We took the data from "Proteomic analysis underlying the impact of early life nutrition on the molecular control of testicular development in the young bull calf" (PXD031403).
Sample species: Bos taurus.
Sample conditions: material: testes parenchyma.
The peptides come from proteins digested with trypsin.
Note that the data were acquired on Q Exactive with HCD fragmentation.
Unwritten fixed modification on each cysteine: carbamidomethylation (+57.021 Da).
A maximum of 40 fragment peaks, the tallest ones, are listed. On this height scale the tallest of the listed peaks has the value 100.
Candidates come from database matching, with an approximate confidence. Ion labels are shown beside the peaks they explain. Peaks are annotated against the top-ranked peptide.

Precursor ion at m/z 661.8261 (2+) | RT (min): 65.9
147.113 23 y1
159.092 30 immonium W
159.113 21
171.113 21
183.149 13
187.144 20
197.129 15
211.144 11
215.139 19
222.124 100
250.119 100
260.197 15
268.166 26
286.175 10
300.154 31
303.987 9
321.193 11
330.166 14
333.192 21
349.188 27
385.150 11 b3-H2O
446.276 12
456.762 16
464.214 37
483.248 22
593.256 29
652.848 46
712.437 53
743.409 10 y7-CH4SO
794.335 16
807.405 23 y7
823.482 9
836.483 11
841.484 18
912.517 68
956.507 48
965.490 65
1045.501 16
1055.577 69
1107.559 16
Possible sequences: {"ESWINSLQM(+15.99)AK": "tentative"}
Measured neutral mass: 1321.638 Da